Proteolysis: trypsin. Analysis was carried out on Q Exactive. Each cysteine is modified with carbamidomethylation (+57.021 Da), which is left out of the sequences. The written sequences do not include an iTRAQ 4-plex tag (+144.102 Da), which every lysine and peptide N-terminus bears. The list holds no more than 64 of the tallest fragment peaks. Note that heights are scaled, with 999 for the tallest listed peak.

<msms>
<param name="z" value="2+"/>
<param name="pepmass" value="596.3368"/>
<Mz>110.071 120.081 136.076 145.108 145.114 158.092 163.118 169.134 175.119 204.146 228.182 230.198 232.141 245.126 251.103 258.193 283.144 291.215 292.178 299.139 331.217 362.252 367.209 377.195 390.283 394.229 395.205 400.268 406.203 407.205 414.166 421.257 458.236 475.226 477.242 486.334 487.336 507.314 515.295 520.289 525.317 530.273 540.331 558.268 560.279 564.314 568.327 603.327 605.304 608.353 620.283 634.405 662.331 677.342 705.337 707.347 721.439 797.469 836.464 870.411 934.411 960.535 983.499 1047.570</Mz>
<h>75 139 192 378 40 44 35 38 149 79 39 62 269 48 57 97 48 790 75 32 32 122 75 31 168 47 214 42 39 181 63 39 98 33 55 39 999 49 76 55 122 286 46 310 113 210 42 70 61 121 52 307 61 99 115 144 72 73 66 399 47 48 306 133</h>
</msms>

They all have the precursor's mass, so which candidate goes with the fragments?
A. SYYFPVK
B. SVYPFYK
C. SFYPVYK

A, i.e. SYYFPVK.

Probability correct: 99%
Peak assignments:
* 120.081 = immonium F
* 136.076 = immonium Y
* 145.108 = intact tag
* 204.146 = a_1
* 232.141 = b_1
* 291.215 = y_1
* 367.209 = a_2
* 377.195 = b_2-H2O
* 390.283 = y_2
* 395.205 = b_2
* 487.336 = y_3
* 530.273 = a_3
* 558.268 = b_3
* 634.405 = y_4
* 677.342 = a_4
* 705.337 = b_4
* 797.469 = y_5
* 960.535 = y_6